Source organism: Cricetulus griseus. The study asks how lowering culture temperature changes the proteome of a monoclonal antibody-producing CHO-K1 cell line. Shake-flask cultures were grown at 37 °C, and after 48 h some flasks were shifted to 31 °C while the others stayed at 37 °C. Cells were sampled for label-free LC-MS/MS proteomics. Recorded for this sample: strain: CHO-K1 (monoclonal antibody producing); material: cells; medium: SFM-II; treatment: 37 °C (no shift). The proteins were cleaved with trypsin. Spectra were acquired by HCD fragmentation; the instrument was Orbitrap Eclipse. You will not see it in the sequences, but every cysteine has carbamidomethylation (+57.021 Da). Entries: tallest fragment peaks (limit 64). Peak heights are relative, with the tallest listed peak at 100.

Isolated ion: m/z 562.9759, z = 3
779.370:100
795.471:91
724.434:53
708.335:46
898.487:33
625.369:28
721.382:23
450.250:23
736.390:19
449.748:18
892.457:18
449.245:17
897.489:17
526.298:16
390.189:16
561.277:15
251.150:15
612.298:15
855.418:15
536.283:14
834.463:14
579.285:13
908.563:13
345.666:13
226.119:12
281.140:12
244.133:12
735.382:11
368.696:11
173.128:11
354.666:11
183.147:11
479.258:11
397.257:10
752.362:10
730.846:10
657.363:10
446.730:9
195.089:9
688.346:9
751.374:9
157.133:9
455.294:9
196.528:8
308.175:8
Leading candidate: HGLPSSEAIAVVEHIK
Conf.: 99%
Chemical formula: C75H123N21O23
Precursor error: -2.5 ppm
Intensity explained: 59%
Cleavages seen: 10 of 15
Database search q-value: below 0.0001
Observed mass: 1685.906 Da
Order taken from the database: H1-G2, P4-S6, H14-K16
Assignments: 397.257 -> y3 +HIK, 526.298 -> y4 +E, 625.369 -> y5 +V, 724.434 -> y6 +V, 795.471 -> y7 +A, 908.563 -> y8 +I, 195.089 -> b2 +HG, 308.175 -> b3 +L, 579.285 -> b6 +PSS, 708.335 -> b7 +E, 354.666 -> b7++, 779.370 -> b8 +A, 390.189 -> b8++, 892.457 -> b9 +I, 446.730 -> b9++, 561.277 -> b6-H2O, 281.140 -> b6-H2O++, 345.666 -> b7-H2O++, 751.374 -> a8, 251.150 -> HI internal